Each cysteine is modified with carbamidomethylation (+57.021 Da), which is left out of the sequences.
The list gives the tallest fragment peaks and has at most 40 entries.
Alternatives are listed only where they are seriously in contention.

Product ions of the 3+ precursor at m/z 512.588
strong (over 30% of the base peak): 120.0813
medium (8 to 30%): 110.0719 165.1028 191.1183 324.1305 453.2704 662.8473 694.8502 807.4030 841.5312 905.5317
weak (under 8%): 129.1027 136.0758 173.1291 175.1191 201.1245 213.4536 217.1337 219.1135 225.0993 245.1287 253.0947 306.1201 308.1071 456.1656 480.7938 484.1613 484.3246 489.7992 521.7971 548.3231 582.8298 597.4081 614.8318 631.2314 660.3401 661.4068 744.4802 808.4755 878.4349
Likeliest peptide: FCADHPFLM[+15.9949]LIR
Certainty: 99%
Modified residues: oxidation on M9
Molecular formula: C70H106N18O17S2
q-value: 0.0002
Source protein: Serpin B6 (serpinb1l3, Q7T309)
Position in protein: 353-364
Organism: Danio rerio
Neutral mass: 1534.742 Da
Explained peaks: 175.1191 -> y1; 548.3231 -> y4; 661.4068 -> y5; 808.4755 -> y6; 905.5317 -> y7; 453.2704 -> y7(2+); 521.7971 -> y8(2+); 614.8318 -> y10(2+); 694.8502 -> y11(2+); 308.1071 -> b2; 631.2314 -> b5; 484.3246 -> y4-CH4SO; 597.4081 -> y5-CH4SO; 744.4802 -> y6-CH4SO; 841.5312 -> y7-CH4SO; 489.7992 -> y8-CH4SO(2+); 582.8298 -> y10-CH4SO(2+); 662.8473 -> y11-CH4SO(2+); 217.1337 -> internal PF-CO; 225.0993 -> internal DH-CO; 245.1287 -> internal PF; 253.0947 -> internal DH; 324.1305 -> internal ADH; 484.1613 -> internal CADH; 110.0719 -> imm H; 120.0813 -> imm F

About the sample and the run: The sample derives from Danio rerio. Recorded for this sample: material: gastrointestinal tract. The digesting enzyme was trypsin. Instrument: Q Exactive HF, HCD.